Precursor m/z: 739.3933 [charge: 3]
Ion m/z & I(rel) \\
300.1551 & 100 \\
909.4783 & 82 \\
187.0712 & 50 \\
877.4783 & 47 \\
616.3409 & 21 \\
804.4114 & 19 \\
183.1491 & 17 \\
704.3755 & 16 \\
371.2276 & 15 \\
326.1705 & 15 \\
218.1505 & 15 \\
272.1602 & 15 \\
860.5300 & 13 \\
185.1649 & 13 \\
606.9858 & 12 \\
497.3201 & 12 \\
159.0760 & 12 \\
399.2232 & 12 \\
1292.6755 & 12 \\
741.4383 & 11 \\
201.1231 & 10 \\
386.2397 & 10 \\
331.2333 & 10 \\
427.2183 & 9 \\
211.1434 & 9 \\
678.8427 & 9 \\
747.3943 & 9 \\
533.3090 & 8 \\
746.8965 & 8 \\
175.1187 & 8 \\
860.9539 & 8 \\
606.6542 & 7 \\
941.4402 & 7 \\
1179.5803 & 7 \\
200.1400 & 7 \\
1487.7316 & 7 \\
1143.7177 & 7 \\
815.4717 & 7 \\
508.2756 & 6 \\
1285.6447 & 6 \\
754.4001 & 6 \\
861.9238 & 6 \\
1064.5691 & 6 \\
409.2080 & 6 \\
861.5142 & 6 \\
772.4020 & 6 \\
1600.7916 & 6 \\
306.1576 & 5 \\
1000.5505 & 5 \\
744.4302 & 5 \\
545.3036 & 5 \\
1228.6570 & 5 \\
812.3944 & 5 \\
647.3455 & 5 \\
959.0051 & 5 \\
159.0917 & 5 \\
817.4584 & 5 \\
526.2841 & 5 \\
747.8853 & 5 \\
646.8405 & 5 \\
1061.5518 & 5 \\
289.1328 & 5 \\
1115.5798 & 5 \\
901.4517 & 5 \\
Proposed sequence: GELVPLDTVLDM(ox)LRDAMLAK 95%
Molecular formula: C96H166N24O31S2; Error: -0.5 ppm; Matched intensity: 66%; Cleavages seen: 12 of 19; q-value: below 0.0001; Organism: Mus musculus; Precursor neutral mass: 2215.158 Da
Marked peaks: 300.1551 [b3] | 909.4783 [y16 2+] | 187.0712 [b2] | 877.4783 [y16-CH4SO 2+] | 804.4114 [y14 2+] | 183.1491 [internal PL-CO] | 371.2276 [a4] | 326.1705 [internal PLD] | 218.1505 [y2] | 272.1602 [a3] | 159.0760 [a2] | 399.2232 [b4] | 1292.6755 [y11] | 201.1231 [y2-NH3] | 331.2333 [y3] | 427.2183 [internal PLDT] | 211.1434 [internal PL] | 747.3943 [y13 2+ iso1] | 533.3090 [y5] | 746.8965 [y13 2+] | 860.9539 [y15 2+] | 1179.5803 [y10] | 200.1400 [y2-H2O] | 1064.5691 [y9] | 647.3455 [y11 2+ iso1] | 959.0051 [y17 2+] | 526.2841 [internal PLDTV] | 646.8405 [y11 2+] | 1115.5798 [y10-CH4SO]

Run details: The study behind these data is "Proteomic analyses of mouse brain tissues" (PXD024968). Derived from Mus musculus. The enzyme used for digestion was trypsin. MS instrument: Q Exactive HF | fragmentation: HCD.